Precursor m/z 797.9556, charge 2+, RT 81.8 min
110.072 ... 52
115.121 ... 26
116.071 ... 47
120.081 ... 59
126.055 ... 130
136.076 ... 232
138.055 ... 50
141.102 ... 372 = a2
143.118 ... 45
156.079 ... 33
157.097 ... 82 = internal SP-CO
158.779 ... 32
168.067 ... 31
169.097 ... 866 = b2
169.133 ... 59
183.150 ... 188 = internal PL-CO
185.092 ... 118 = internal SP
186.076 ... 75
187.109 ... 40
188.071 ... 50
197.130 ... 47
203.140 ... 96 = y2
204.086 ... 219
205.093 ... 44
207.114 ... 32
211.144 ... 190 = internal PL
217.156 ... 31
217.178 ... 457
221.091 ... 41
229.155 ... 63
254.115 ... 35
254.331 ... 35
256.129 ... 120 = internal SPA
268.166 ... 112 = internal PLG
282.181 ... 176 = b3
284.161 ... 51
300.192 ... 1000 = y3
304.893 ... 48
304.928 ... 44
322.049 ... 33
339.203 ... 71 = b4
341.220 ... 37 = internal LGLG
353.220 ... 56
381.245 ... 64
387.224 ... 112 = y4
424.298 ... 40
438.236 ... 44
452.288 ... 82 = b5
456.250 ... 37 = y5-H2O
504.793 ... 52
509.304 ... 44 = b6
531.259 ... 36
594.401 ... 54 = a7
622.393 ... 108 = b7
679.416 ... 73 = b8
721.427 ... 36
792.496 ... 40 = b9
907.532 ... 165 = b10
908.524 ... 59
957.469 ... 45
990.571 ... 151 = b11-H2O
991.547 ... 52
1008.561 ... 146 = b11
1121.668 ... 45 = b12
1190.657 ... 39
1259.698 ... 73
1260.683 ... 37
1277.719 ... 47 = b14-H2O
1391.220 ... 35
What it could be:
1. APLGLGLGLDTLSSPAL (almost certain, 99%)
Molecular formula: C72H123N17O23; Mass error: -0.7 ppm; Share of listed intensity explained: 62%; Backbone bonds with an ion: 14 of 16; From protein: Uncharacterized protein (HERILL_LOCUS3992, A0A7R8YPL2); Protein positions: 81-97

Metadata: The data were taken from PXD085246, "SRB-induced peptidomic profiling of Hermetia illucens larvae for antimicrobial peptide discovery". organism=Hermetia illucens. Conditions of this sample: material: whole larvae; time: fifth-instar larvae, 24 h after challenge; treatment: untreated control; extract: 8 M urea lysate, ultrafiltration filtrate (peptides). Note that the peptides were measured with no protease digestion. The instrument in this experiment was Q Exactive HF-X; ions were fragmented by HCD.